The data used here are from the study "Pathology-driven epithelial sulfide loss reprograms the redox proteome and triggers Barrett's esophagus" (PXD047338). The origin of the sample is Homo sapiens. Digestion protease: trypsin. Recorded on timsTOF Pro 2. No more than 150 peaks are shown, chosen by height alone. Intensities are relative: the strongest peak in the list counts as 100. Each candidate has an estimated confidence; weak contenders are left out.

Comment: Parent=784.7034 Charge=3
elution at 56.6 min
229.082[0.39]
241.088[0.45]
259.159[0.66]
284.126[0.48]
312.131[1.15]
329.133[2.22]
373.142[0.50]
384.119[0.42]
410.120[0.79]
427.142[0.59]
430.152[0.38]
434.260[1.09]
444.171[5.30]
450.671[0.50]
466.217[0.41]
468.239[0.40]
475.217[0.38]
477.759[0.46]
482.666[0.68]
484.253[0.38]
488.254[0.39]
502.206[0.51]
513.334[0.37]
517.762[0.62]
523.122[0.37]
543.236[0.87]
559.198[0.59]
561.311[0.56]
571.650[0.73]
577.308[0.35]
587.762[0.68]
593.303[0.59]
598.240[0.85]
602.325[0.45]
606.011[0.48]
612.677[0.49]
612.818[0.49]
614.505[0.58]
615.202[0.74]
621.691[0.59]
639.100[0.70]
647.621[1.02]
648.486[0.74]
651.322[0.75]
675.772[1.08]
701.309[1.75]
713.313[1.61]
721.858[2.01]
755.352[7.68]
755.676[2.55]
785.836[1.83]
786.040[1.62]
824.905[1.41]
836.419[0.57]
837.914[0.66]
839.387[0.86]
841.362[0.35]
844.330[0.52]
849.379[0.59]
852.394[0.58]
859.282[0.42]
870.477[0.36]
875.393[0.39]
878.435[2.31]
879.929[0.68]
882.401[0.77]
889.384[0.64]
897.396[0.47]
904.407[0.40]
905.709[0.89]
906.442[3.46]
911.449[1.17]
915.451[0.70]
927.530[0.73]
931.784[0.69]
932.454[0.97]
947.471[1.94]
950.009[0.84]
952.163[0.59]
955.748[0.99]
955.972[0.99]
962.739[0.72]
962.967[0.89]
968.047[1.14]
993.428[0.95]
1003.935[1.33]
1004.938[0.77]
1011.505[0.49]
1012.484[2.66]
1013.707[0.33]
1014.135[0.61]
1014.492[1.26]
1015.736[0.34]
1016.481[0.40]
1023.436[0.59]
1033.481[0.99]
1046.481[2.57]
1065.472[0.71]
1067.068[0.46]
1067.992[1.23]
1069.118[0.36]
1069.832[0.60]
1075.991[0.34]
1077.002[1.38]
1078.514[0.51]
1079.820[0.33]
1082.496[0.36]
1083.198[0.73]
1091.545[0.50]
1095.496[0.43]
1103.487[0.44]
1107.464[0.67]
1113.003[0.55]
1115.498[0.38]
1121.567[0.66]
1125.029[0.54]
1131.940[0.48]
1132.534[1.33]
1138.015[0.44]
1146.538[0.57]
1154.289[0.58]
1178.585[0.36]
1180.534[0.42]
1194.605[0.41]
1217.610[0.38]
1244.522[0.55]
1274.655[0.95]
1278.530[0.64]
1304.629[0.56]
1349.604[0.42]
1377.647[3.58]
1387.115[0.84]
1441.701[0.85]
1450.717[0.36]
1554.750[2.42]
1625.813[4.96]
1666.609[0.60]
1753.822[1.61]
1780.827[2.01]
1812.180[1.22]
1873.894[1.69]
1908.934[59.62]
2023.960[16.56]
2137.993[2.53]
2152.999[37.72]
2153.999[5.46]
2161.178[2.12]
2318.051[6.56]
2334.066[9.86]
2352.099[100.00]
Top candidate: AQEDPGEALHSALSDRDEAVNK, 0.90
Mods: none
Theoretical neutral mass: 2351.0989 Da
Protein match: BICD family-like cargo adapter 2 (BICDL2, A1A5D9)
Residues: 392-413
Fragment matches: {"427.142": "b4-NH3", "444.171": "b4", "598.240": "b6", "839.387": "b16++", "906.442": "y17++", "1012.484": "y19++", "1033.481": "y9", "1046.481": "b20++", "1067.992": "y20-H2O++", "1077.002": "y20++", "1217.610": "y11", "1304.629": "y12", "1441.701": "y13", "1625.813": "y15", "1908.934": "y18", "2023.960": "y19", "2152.999": "y20", "2153.999": "y20 isotope", "2352.099": "precursor"}